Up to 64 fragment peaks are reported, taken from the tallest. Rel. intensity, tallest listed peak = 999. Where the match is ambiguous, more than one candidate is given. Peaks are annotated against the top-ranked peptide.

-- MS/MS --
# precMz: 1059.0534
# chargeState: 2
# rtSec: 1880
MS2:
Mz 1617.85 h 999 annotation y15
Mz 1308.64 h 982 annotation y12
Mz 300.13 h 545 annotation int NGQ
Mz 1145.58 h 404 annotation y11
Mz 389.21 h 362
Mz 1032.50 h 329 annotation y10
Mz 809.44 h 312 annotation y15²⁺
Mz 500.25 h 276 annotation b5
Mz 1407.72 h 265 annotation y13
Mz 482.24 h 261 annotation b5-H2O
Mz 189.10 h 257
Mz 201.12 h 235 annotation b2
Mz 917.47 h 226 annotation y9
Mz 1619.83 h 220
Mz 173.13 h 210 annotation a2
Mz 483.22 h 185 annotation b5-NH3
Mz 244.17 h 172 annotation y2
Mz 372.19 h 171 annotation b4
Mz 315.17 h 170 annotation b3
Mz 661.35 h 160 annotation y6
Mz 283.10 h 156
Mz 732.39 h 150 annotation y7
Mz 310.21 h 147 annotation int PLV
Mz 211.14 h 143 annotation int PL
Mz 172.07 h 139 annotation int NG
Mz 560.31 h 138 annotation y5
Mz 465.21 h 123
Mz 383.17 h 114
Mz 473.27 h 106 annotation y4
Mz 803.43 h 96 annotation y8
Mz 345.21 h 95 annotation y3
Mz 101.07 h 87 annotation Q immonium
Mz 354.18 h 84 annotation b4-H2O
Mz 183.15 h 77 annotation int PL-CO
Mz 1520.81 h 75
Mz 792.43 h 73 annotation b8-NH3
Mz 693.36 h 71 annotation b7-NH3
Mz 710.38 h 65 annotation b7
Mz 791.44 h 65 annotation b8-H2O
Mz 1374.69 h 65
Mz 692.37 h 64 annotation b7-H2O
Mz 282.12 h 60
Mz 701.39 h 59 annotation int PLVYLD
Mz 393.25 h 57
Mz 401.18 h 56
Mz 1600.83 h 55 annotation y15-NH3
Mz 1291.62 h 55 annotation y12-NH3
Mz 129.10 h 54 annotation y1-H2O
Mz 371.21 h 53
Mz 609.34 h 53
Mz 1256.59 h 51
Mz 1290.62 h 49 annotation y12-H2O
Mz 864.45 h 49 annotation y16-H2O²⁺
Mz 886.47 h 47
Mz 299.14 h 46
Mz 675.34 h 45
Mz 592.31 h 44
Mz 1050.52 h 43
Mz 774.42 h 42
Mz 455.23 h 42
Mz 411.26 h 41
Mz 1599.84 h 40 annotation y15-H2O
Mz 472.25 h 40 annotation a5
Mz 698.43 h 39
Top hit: TVNGQPLVYLDNAATSQTPK
Conf.: 99%
Elemental formula: C92H149N25O32; Theoretical neutral mass: 2116.0800 Da; Mass error: +5.8 ppm; Intensity explained: 79%; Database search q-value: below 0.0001; Measured neutral mass: 2116.092 Da; Stretches of unproven order: T1-V2, P6-L7, P19-K20

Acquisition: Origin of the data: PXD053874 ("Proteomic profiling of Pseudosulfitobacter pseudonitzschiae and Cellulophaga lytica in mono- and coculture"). Organisms in this study: Cellulophaga lytica and Pseudosulfitobacter pseudonitzschiae. Experimental condition: material: cells from agar colonies; medium: RMAR agar (1.2% agar). Digestion: trypsin. Which instrument and fragmentation? Orbitrap Exploris 480 and HCD.